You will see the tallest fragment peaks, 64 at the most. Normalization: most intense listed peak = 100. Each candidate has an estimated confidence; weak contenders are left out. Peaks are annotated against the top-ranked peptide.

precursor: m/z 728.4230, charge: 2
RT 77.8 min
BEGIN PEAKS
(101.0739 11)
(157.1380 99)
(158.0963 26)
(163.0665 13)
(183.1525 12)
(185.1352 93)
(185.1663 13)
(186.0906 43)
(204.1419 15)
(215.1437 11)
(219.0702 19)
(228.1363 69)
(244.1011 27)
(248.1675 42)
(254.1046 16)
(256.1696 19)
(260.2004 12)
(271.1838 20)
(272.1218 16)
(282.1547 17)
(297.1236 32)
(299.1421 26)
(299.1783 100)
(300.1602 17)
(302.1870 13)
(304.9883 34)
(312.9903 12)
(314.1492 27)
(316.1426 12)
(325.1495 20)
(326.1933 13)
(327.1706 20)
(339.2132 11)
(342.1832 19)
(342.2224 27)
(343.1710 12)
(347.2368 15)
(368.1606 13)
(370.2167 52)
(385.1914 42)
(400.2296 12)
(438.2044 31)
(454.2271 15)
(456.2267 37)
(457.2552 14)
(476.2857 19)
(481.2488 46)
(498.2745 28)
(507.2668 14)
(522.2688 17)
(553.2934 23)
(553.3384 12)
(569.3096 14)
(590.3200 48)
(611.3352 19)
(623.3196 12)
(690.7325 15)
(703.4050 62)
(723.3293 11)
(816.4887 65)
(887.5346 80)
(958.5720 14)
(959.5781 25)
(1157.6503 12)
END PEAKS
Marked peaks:
- 248.1675: y2 +TK
- 347.2368: y3 +V
- 476.2857: y4 +E
- 590.3200: y5 +N
- 703.4050: y6 +L
- 816.4887: y7 +L
- 887.5346: y8 +A
- 958.5720: y9 +A
- 1157.6503: y11 +AQ
- 185.1352: b2 +AL
- 299.1783: b3 +N
- 370.2167: b4 +A
- 498.2745: b5 +Q
- 569.3096: b6 +A
- 400.2296: y7-NH3^2
- 282.1547: b3-NH3
- 481.2488: b5-NH3
- 623.3196: b7-NH3
- 157.1380: a2
- 271.1838: a3
- 342.2224: a4
- 158.0963: NA-CO internal
- 186.0906: NA internal
- 228.1363: LN internal
- 244.1011: NE internal
- 256.1696: AAL internal
- 314.1492: NAQ internal
- 342.1832: AQAA internal
- 343.1710: NEV internal
- 385.1914: NAQA internal
- 101.0739: immonium Q
Call: ALNAQAALLNEVTK (prob. 99%)
Theoretical neutral mass: 1454.8093 Da
Precursor error: +15.2 ppm
Intensity explained: 67%
Bond coverage: 11 of 13

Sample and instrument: Recorded for this sample: organism: Leptospira biflexa; strain: serovar Patoc strain Patoc 1 (Paris); fraction: gel section 9. Peptides were generated by digestion with trypsin. MS instrument: Q Exactive.